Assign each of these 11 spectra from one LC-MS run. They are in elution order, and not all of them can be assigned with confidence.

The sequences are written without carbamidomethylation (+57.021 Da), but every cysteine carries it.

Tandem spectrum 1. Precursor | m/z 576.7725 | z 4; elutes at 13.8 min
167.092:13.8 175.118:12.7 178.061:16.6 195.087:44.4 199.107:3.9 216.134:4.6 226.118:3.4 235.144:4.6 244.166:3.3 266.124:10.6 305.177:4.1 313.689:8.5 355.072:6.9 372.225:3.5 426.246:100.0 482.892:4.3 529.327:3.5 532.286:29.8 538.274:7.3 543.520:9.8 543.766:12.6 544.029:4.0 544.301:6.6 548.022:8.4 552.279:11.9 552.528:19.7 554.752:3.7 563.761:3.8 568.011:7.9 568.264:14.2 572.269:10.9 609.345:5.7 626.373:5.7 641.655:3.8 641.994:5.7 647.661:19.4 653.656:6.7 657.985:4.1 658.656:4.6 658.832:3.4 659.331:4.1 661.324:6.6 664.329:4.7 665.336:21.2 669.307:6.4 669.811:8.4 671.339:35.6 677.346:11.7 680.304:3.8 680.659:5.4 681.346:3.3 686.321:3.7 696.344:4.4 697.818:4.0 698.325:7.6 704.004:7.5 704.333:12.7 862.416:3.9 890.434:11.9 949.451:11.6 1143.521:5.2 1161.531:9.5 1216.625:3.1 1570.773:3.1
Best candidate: GHAGGQRPEPSS[Phospho]PDGPAPPTRR
Est. probability: 70%
Next best: GHAGGQRPEPS[Phospho]SPDGPAPPTRR 20%
The peaks do not settle the modification site.
From protein: GTP-binding protein REM 2 (Rem2, Q8VEL9)
Marked peaks (first sequence): 175.118 = y1 | 529.327 = y4 | 626.373 = y5 | 313.689 = y5^2 | 426.246 = y8^2 | 532.286 = y10^2 | 661.324 = y18^3 | 704.004 = y20^3 | 195.087 = b2 | 266.124 = b3 | 664.329 = b7 | 890.434 = b9 | 609.345 = y5-NH3 | 305.177 = y5-NH3^2 | 658.832 = y13-H3PO4^2 | 1143.521 = b12-H3PO4 | 167.092 = a2 | 552.279 = precursor-H3PO4^4 | 572.269 = precursor-H2O^4 | 199.107 = internal-PT | 226.118 = internal-GPA | 552.528 = precursor-H3PO4^4+i | 659.331 = y13-H3PO4^2+i | 704.333 = y20^3+i

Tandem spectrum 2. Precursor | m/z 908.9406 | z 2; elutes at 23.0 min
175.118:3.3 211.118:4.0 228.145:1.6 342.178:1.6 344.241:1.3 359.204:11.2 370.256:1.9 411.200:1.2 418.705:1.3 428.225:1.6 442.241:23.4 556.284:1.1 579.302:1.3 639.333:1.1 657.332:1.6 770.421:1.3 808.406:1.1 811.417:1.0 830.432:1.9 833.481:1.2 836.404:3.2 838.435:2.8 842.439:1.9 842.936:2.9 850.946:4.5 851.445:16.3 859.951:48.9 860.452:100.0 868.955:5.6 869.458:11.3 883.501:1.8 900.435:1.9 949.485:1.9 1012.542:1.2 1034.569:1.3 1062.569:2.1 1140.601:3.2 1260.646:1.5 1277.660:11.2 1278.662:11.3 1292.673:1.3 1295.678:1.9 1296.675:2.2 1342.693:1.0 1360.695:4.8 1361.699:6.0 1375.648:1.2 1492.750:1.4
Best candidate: ARVDHGAEIITQS[Phospho]PSR
Est. probability: 98%
Share of listed intensity explained: 80%
From protein: Microtubule-associated protein 2 (Map2, P20357)
Marked peaks: 175.118 = y1 | 359.204 = y3 | 1375.648 = y12 | 228.145 = b2 | 442.241 = b4 | 579.302 = b5 | 836.404 = b8 | 418.705 = b8^2 | 949.485 = b9 | 1062.569 = b10 | 342.178 = y3-NH3 | 428.225 = y4-H3PO4 | 556.284 = y5-H3PO4 | 657.332 = y6-H3PO4 | 770.421 = y7-H3PO4 | 883.501 = y8-H3PO4 | 1012.542 = y9-H3PO4 | 1140.601 = y11-H3PO4 | 1277.660 = y12-H3PO4 | 639.333 = y12-H3PO4^2 | 211.118 = b2-NH3 | 1360.695 = b13-H3PO4 | 808.406 = a8 | 1034.569 = a10 | 859.951 = precursor-H3PO4^2 | 900.435 = precursor-NH3^2 | 860.452 = precursor-H3PO4^2+i | 1278.662 = y12-H3PO4+i | 1361.699 = b13-H3PO4+i

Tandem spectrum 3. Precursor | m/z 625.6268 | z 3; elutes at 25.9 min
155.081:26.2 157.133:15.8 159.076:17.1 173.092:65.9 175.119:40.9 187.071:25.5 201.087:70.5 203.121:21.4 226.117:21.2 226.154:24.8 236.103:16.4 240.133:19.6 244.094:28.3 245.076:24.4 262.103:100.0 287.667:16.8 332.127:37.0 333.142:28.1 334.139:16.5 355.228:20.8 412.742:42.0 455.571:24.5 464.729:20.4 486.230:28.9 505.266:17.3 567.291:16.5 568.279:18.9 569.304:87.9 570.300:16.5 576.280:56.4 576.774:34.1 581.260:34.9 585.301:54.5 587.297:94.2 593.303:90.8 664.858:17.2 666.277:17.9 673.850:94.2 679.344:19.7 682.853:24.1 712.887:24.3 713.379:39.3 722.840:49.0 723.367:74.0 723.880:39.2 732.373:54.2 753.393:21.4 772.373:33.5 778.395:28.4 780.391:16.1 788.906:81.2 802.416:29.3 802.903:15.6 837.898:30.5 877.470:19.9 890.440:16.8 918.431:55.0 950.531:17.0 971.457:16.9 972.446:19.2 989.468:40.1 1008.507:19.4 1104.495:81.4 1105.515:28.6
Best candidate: AEMVSTNIRHS[Phospho]PPAER
Est. probability: 70%
Next best: AEMVS[Phospho]TNIRHSPPAER 10%; AEMVST[Phospho]NIRHSPPAER 10%
The peaks do not settle the modification site.
From protein: Calmodulin-binding transcription activator 1 (Camta1, A2A891)
Marked peaks (first sequence): 175.119 = y1 | 569.304 = y5 | 722.840 = y12^2 | 772.373 = y13^2 | 837.898 = y14^2 | 201.087 = b2 | 332.127 = b3 | 673.850 = y12-H3PO4^2 | 788.906 = y14-H3PO4^2 | 173.092 = a2
Apparently also in the isolation window: KQNDVFGEADQ, 2+, precursor 625.79. Ions: 262.103 = y2 | 333.142 = y3 | 486.230 = b4 | 585.301 = b5 | 666.277 = y6 | 918.431 = b8 | 989.468 = b9 | 1104.495 = b10

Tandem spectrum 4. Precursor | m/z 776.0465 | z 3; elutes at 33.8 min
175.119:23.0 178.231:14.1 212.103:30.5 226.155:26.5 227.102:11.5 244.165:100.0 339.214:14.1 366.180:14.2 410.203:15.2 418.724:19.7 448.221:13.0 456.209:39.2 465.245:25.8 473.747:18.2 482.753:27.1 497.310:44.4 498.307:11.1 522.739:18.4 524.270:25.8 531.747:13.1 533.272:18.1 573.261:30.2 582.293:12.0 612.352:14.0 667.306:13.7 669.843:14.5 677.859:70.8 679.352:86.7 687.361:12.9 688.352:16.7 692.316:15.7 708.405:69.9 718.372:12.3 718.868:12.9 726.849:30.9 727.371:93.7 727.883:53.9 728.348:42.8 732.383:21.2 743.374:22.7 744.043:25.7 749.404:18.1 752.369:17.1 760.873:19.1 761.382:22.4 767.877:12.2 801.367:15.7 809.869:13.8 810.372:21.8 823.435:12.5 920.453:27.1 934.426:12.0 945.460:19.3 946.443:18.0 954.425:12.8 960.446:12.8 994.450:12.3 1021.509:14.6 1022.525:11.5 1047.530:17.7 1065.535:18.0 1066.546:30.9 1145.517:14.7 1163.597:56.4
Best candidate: RLS[Phospho]SVSHSQTPGSVDPNPGVPK
Est. probability: 60%
Next best: RLSS[Phospho]VSHSQTPGSVDPNPGVPK 25%; RLSSVS[Phospho]HSQTPGSVDPNPGVPK 10%
The peaks do not settle the modification site.
From protein: G-protein coupled receptor 165 (Gpr165, Q3V3A3)
Marked peaks (first sequence): 244.165 = y2 | 497.310 = y5 | 708.405 = y7 | 823.435 = y8 | 1066.546 = y11 | 1163.597 = y12 | 945.460 = y19^2 | 934.426 = b8 | 531.747 = b9^2 | 809.869 = b15^2 | 226.155 = y2-H2O | 688.352 = y14-NH3^2 | 339.214 = b3-H3PO4 | 612.352 = b6-H3PO4 | 692.316 = b6-H2O | 749.404 = b7-H3PO4 | 418.724 = b8-H3PO4^2 | 482.753 = b9-H3PO4^2 | 522.739 = b9-H2O^2 | 1065.535 = b10-H3PO4 | 1145.517 = b10-H2O | 533.272 = b10-H3PO4^2 | 573.261 = b10-H2O^2 | 760.873 = b15-H3PO4^2 | 801.367 = b15-NH3^2 | 743.374 = precursor-H3PO4^3 | 212.103 = internal-PN | 366.180 = internal-PNPG | 456.209 = internal-PGSVD | 465.245 = internal-PNPGV | 810.372 = b15^2+i

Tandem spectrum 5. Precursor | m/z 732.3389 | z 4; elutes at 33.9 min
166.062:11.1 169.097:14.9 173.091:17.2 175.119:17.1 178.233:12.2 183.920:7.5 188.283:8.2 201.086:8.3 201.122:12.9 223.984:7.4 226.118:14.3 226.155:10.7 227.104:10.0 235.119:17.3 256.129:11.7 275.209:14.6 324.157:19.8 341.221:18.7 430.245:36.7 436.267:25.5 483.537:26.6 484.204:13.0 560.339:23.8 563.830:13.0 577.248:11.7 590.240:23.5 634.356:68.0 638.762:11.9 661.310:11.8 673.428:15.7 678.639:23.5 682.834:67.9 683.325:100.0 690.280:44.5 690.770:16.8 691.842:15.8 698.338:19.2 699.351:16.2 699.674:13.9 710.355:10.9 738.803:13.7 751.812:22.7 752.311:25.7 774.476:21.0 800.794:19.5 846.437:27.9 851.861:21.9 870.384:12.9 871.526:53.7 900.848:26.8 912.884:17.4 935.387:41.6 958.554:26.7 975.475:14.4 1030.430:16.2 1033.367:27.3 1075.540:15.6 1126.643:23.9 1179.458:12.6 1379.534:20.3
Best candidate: AEPHSEDDSRDAS[Phospho]PPEPASPTIGLDKK
Est. probability: 55%
Next best: AEPHS[Phospho]EDDSRDASPPEPASPTIGLDKK 20%; AEPHSEDDS[Phospho]RDASPPEPASPTIGLDKK 15%
The peaks do not settle the modification site.
From protein: Sterile alpha motif domain-containing protein 14 (Samd14, Q8K070)
Marked peaks (first sequence): 275.209 = y2 | 560.339 = y5 | 673.428 = y6 | 774.476 = y7 | 871.526 = y8 | 436.267 = y8^2 | 958.554 = y9 | 1126.643 = y11 | 563.830 = y11^2 | 201.086 = b2 | 900.848 = b16^2 | 1379.534 = b13-H3PO4 | 690.280 = b13-H3PO4^2 | 738.803 = b14-H3PO4^2 | 851.861 = b16-H3PO4^2 | 173.091 = a2 | 256.129 = internal-PAS | 324.157 = internal-PPE

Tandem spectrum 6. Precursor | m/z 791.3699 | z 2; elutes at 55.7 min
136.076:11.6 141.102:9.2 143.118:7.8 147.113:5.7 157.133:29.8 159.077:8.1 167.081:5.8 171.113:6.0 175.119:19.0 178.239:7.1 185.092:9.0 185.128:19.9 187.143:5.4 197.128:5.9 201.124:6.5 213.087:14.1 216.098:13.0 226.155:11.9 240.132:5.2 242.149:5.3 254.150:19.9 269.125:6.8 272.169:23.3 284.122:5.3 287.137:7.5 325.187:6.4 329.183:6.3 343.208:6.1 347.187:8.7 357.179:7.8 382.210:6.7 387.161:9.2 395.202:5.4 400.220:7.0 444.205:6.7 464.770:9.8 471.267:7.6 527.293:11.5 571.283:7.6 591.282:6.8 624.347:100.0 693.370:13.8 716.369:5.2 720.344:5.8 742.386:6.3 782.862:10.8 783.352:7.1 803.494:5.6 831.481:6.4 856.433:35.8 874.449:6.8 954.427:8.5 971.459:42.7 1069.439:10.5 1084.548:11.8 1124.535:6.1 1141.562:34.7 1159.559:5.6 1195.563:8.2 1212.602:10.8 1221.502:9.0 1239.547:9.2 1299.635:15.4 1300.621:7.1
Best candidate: ALSAGLDYS[Phospho]PPSAPR
Est. probability: 99%
Share of listed intensity explained: 75%
From protein: Ataxin-1 (Atxn1, P54254)
Marked peaks: 175.119 = y1 | 272.169 = y2 | 343.208 = y3 | 527.293 = y5 | 624.347 = y6 | 954.427 = y8 | 1069.439 = y9 | 185.128 = b2 | 400.220 = b5 | 1239.547 = b12 | 693.370 = y7-H3PO4 | 347.187 = y7-H3PO4^2 | 856.433 = y8-H3PO4 | 971.459 = y9-H3PO4 | 1084.548 = y10-H3PO4 | 571.283 = y11-H3PO4^2 | 1299.635 = y13-H3PO4 | 254.150 = b3-H2O | 325.187 = b4-H2O | 382.210 = b5-H2O | 1141.562 = b12-H3PO4 | 1221.502 = b12-H2O | 1212.602 = b13-H3PO4 | 157.133 = a2 | 742.386 = precursor-H3PO4^2 | 782.862 = precursor-NH3^2 | 143.118 = internal-GL-CO | 159.077 = internal-SA | 167.081 = internal-PS-H2O | 171.113 = internal-GL | 185.092 = internal-PS | 201.124 = internal-LS | 216.098 = internal-SAG | 242.149 = internal-AGL | 329.183 = internal-LSAG | 357.179 = internal-AGLD | 136.076 = imm(Y)

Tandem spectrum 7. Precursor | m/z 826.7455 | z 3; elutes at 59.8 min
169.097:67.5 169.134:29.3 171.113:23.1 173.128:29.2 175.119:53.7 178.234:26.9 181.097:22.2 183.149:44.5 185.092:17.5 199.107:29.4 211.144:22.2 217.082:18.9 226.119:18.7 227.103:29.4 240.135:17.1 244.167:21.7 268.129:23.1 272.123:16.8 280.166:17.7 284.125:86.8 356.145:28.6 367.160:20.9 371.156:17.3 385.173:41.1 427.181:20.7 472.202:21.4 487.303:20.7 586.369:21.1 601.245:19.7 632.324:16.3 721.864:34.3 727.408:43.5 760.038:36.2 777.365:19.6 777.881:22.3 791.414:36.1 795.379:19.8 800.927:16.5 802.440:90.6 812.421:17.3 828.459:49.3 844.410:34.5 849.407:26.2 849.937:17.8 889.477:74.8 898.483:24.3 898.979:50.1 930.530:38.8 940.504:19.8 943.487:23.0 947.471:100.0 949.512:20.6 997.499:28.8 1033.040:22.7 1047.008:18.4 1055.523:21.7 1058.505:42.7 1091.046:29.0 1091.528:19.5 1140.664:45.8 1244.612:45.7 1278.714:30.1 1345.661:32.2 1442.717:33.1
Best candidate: ISPADTPVSESSS[Phospho]PLKSEVLAQR
Est. probability: 65%
Next best: ISPADTPVSES[Phospho]SSPLKSEVLAQR 15%; ISPADTPVSESS[Phospho]SPLKSEVLAQR 10%; ISPADTPVS[Phospho]ESSSPLKSEVLAQR 5%
The peaks do not settle the modification site.
From protein: T-box brain protein 1 (Tbr1, Q64336)
Marked peaks (first sequence): 175.119 = y1 | 487.303 = y4 | 586.369 = y5 | 802.440 = y7 | 930.530 = y8 | 1140.664 = y10 | 849.407 = y15^2 | 947.471 = y17^2 | 1055.523 = y19^2 | 1091.046 = y20^2 | 760.038 = y21^3 | 997.499 = b10 | 898.483 = y17-H3PO4^2 | 1047.008 = y19-NH3^2 | 280.166 = b3-H2O | 173.128 = a2 | 284.125 = internal-PAD | 371.156 = internal-SPAD | 385.173 = internal-PADT | 898.979 = y17-H3PO4^2+i

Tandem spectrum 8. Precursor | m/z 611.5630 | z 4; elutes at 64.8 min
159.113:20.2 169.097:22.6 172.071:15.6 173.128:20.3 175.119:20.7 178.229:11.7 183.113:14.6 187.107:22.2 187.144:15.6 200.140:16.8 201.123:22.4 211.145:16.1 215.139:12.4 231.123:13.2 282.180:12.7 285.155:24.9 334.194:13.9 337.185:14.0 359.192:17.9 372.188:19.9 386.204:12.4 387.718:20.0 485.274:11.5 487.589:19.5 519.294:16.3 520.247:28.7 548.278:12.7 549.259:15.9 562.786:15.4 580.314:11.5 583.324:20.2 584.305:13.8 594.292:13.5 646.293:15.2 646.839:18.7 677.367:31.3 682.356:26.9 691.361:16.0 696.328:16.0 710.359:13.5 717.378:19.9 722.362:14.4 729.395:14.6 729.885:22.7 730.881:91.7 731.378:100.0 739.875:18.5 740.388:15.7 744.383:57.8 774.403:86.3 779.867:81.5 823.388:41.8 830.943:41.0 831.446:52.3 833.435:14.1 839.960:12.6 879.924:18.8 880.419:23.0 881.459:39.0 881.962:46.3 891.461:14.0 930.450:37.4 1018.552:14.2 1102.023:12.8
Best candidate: VSIGNITLSPAVSRHS[Phospho]PVQMNR
Est. probability: 65%
Next best: VSIGNITLSPAVS[Phospho]RHSPVQMNR 25%
The peaks do not settle the modification site.
From protein: F-BAR domain only protein 2 (Fcho2, Q3UQN2)
Marked peaks (first sequence): 175.119 = y1 | 744.383 = y6 | 646.293 = y10^2 | 779.867 = y13^2 | 520.247 = y13^3 | 823.388 = y14^2 | 549.259 = y14^3 | 879.924 = y15^2 | 930.450 = y16^2 | 187.107 = b2 | 646.839 = y11-H3PO4^2 | 682.356 = y12-H3PO4^2 | 730.881 = y13-H3PO4^2 | 774.403 = y14-H3PO4^2 | 830.943 = y15-H3PO4^2 | 881.459 = y16-H3PO4^2 | 169.097 = b2-H2O | 282.180 = b3-H2O | 159.113 = a2 | 172.071 = internal-GN | 173.128 = internal-SI-CO | 183.113 = internal-SI-H2O | 187.144 = internal-IT-CO | 201.123 = internal-SI | 215.139 = internal-IT | 285.155 = internal-IGN | 372.188 = internal-SIGN | 386.204 = internal-GNIT | 731.378 = y13-H3PO4^2+i | 831.446 = y15-H3PO4^2+i | 880.419 = y15^2+i | 881.962 = y16-H3PO4^2+i

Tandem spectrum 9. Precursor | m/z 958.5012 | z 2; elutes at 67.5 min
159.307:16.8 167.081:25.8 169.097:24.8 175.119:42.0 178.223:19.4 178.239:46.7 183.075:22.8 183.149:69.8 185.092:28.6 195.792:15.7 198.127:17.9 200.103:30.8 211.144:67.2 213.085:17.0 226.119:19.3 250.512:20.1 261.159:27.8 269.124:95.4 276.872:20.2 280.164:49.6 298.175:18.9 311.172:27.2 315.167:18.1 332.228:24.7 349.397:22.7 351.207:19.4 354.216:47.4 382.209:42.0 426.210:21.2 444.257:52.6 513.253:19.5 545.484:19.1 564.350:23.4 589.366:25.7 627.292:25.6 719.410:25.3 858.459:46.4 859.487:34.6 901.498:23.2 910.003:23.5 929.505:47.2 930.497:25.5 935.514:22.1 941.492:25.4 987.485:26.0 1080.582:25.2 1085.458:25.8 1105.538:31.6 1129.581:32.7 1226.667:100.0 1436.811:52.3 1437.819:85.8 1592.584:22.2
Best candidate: AQS[Phospho]LPLPSLAGPDASVGKK
Est. probability: 90%
Share of listed intensity explained: 40%
From protein: Spectrin beta chain (Sptb, Q3UGX2)
Marked peaks: 332.228 = y3 | 589.366 = y6 | 858.459 = y9 | 929.505 = y10 | 1226.667 = y13 | 1436.811 = y15 | 200.103 = b2 | 987.485 = b9 | 183.075 = b2-NH3 | 269.124 = b3-H3PO4 | 382.209 = b4-H3PO4 | 226.119 = internal-AGP | 280.164 = internal-LPS-H2O | 298.175 = internal-LPS | 315.167 = internal-ASVG | 1437.819 = y15+i

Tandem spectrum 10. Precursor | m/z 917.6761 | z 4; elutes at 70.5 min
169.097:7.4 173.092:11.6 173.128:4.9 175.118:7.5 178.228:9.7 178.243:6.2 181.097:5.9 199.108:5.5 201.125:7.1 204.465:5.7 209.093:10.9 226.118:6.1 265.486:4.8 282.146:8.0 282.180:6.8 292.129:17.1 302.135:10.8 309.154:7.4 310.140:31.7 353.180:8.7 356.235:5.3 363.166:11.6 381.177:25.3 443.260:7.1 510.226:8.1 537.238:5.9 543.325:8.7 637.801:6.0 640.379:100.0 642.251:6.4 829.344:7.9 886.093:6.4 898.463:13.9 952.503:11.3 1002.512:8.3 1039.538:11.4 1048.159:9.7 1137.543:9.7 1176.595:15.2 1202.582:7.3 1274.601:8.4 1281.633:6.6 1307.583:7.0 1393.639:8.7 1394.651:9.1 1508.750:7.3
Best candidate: [Gln->pyro-Glu]-QPTAEGSGSDTHSVESLTAQNLSLHSGTAT[Phospho]PPLTGR
Est. probability: 50%
Next best: [Gln->pyro-Glu]-QPTAEGSGSDTHSVESLTAQNLSLHS[Phospho]GTATPPLTGR 20%; [Gln->pyro-Glu]-QPTAEGSGSDTHSVESLTAQNLSLHSGT[Phospho]ATPPLTGR 15%
The peaks do not settle the modification site.
Marked peaks (first sequence): 175.118 = y1 | 543.325 = y5 | 640.379 = y6 | 1137.543 = y11 | 1274.601 = y12 | 637.801 = y12^2 | 209.093 = b2 | 310.140 = b3 | 381.177 = b4 | 510.226 = b5 | 1039.538 = y11-H3PO4 | 1176.595 = y12-H3PO4 | 292.129 = b3-H2O | 363.166 = b4-H2O | 181.097 = a2 | 282.146 = a3 | 353.180 = a4 | 173.092 = internal-TA | 173.128 = internal-SL-CO | 199.108 = internal-PT | 201.125 = internal-SL | 302.135 = internal-TAE

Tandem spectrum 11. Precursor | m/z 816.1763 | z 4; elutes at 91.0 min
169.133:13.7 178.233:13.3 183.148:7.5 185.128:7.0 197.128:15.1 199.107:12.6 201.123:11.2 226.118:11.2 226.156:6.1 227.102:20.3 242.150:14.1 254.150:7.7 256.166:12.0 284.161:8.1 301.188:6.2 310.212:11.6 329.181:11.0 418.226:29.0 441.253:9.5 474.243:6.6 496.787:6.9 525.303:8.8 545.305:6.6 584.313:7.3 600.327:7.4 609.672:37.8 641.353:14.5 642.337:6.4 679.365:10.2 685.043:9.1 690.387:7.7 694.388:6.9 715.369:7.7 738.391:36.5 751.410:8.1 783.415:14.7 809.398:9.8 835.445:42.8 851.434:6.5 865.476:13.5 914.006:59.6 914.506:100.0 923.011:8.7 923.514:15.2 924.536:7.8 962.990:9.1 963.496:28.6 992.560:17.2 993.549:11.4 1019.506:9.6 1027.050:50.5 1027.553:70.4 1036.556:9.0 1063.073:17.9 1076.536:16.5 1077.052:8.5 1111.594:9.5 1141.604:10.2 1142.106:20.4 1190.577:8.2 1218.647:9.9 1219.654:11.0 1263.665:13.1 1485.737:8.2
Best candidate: GALSPVLMLSAAPEPPPRPPPALS[Phospho]PPGPGSAPR
Est. probability: 90%
Share of listed intensity explained: 54%
From protein: Tetratricopeptide repeat protein 9B (Ttc9b, Q9D6E4)
Marked peaks: 584.313 = y6 | 738.391 = y8 | 835.445 = y9 | 418.226 = y9^2 | 962.990 = y19^2 | 642.337 = y19^3 | 1190.577 = y24^2 | 242.150 = b3 | 329.181 = b4 | 525.303 = b6 | 690.387 = y15-H3PO4^2 | 865.476 = y18-H3PO4^2 | 914.006 = y19-H3PO4^2 | 1027.050 = y21-H3PO4^2 | 1141.604 = y24-H3PO4^2 | 1263.665 = y26-H3PO4^2 | 751.410 = b8-H2O | 301.188 = a4 | 284.161 = internal-SPV | 310.212 = internal-PVL | 441.253 = internal-PVLM | 914.506 = y19-H3PO4^2+i | 1027.553 = y21-H3PO4^2+i | 1142.106 = y24-H3PO4^2+i

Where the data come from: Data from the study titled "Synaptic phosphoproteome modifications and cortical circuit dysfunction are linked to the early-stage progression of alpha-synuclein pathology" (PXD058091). The origin of the sample is Mus musculus. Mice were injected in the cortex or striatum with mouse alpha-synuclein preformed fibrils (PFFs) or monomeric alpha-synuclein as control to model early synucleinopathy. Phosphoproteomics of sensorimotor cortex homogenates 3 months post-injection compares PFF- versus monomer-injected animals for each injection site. Conditions of this sample: strain: C57; material: sensorimotor cortex homogenate; treatment: alpha-synuclein preformed fibrils; time: 3 months post-injection; extract: phosphopeptide enrichment (PolyMAC). The proteins had been digested by trypsin. Fragmentation was carried out by HCD, with Orbitrap Fusion Lumos as the instrument.